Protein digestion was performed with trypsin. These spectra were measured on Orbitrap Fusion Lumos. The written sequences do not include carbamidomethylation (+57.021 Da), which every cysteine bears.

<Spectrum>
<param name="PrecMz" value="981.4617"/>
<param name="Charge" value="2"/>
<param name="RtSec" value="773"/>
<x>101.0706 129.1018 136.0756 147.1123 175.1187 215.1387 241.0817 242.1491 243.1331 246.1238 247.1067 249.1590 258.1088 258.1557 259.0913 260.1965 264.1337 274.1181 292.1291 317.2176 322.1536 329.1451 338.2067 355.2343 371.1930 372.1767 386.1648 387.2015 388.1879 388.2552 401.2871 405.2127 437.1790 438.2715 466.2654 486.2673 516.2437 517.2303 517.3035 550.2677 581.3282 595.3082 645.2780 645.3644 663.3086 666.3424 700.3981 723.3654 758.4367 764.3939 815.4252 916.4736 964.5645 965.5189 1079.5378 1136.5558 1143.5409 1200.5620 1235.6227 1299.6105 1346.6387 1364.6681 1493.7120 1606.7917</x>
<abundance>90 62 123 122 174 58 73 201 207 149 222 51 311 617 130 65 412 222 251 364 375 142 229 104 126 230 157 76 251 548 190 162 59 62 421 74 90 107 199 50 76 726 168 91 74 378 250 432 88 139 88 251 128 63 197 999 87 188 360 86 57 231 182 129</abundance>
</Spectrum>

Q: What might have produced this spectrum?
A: QYLEEVGYTDTILDM[Oxidation]R
Confidence: 0.99

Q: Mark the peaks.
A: 101.0706 a1, 136.0756 imm(Y), 175.1187 y1, 258.1557 y2-CH4SO, 264.1337 a2, 274.1181 b2-H2O, 292.1291 b2, 322.1536 y2, 372.1767 LEE internal, 387.2015 b3-H2O, 388.1879 b3-NH3, 405.2127 b3, 437.1790 y3, 486.2673 y4-CH4SO, 516.2437 b4-H2O, 517.2303 b4-NH3, 550.2677 y4, 645.2780 b5-H2O, 663.3086 b5, 700.3981 y6-CH4SO, 764.3939 y6, 815.4252 y7-CH4SO, 916.4736 y8-CH4SO, 1079.5378 y9-CH4SO, 1136.5558 y10-CH4SO, 1143.5409 y9, 1200.5620 y10, 1235.6227 y11-CH4SO, 1299.6105 y11, 1364.6681 y12-CH4SO, 1493.7120 y13-CH4SO, 1606.7917 y14-CH4SO

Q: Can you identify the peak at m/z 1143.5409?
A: The peak at m/z 1143.5409 belongs to y9, i.e. the last 9 residues (YTDTILDMR), charge 1+.